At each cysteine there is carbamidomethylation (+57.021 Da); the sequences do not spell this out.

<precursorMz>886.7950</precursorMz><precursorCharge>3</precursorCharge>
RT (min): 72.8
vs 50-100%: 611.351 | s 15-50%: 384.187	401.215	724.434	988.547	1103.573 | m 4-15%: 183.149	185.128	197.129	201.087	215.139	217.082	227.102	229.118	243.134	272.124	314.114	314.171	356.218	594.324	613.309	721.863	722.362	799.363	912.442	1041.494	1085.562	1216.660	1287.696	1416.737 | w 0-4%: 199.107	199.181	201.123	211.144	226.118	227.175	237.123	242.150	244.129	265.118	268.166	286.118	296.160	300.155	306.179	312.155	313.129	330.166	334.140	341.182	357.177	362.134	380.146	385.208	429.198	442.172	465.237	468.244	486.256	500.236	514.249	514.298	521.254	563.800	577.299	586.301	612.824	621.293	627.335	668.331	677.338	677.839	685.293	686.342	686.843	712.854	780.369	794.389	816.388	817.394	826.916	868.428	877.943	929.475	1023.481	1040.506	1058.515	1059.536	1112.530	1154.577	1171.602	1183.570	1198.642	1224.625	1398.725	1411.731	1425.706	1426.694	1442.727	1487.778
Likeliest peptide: QW[+15.9949]EDKIIELAEALDTYIPLPER
Probability: 75%
Identified fragments: 183.149 (int IP-CO), 185.128 (int LA), 199.107 (int PE-CO), 199.181 (int II-CO), 201.087 (int AE), 201.123 (int LD-CO), 211.144 (int IP), 215.139 (int IE-CO), 217.082 (int DT), 227.102 (int PE), 227.175 (int II), 229.118 (int LD), 237.123 (int TY-CO), 243.134 (int IE), 244.129 (int DK), 265.118 (int TY), 272.124 (int AEA), 296.160 (int ELA-H2O), 300.155 (int ALD), 306.179 (y5++), 312.155 (int LDT-H2O), 313.129 (b2-H2O), 314.114 (b2-NH3), 314.171 (int ELA), 330.166 (int LDT), 356.218 (int IIE), 362.134 (int DTY-H2O), 380.146 (int DTY), 384.187 (y3-NH3), 385.208 (int LAEA), 401.215 (y3), 429.198 (int EALD), 442.172 (b3-H2O), 465.237 (b7++), 486.256 (int EDKI), 514.298 (y4), 521.254 (b8-NH3++), 577.299 (b9-H2O++), 586.301 (b9++), 594.324 (y5-NH3), 611.351 (y5), 613.309 (b10-NH3++), 677.338 (b11-H2O++), 685.293 (b5-H2O), 686.342 (b11++), 712.854 (b12-H2O++), 721.863 (b12++), 722.362 (b12++ M+1), 724.434 (y6), 799.363 (b6-NH3), 816.388 (b6), 826.916 (b14-H2O++), 912.442 (b7-NH3), 929.475 (b7), 988.547 (y8), 1040.506 (b8-H2O), 1041.494 (b8-NH3), 1058.515 (b8), 1085.562 (y9-H2O), 1103.573 (y9), 1154.577 (b9-NH3), 1171.602 (b9), 1198.642 (y10-H2O), 1216.660 (y10), 1224.625 (b10-H2O), 1287.696 (y11), 1398.725 (y12-H2O), 1416.737 (y12), 1442.727 (b12), 1487.778 (y13)

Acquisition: Organism of origin: Aliivibrio salmonicida LFI1238. The protein sample was treated with trypsin for digestion. Acquisition: HCD on Q Exactive.